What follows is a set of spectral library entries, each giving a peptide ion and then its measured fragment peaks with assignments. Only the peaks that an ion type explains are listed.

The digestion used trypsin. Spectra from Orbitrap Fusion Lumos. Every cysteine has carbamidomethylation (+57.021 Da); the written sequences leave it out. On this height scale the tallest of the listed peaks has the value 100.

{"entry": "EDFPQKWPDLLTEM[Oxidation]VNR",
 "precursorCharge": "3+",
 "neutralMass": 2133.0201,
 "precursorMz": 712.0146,
 "msms": [[120.081,59,"immonium F"],[159.091,17,"immonium W"],[175.119,14,"y1"],[198.124,5,"int. PQ-28"],[203.102,6,"int. TE-28"],[213.087,25,"int. PD"],[217.081,10,"a2"],[226.118,39,"int. PQ"],[227.066,21,"b2-18"],[231.098,5,"int. TE"],[245.076,50,"b2"],[272.134,5,"y2-17"],[289.161,12,"y2"],[326.169,16,"int. PDL"],[354.213,37,"int. PQK"],[388.230,16,"y3"],[392.143,6,"b3"],[439.254,5,"int. PDLL"],[471.270,17,"y4-64"],[501.283,6,"int. FPQK"],[535.266,28,"y4"],[540.292,34,"int. PQKW"],[600.310,40,"y5-64"],[664.306,41,"y5"],[701.355,93,"y6-64"],[748.334,7,"y6-17"],[752.371,28,"int. PQKWPD"],[765.354,100,"y6"],[814.440,31,"y7-64"],[878.438,35,"y7"],[913.418,26,"b7-18"],[931.430,19,"b7"],[991.524,7,"y8"],[1042.545,9,"y9-64"],[1106.547,8,"y9"],[1125.501,11,"b9-18"],[1143.507,16,"b9"],[1185.591,5,"y10-18"],[1203.599,51,"y10"],[1325.676,13,"y11-64"]]}
How sure: 0.99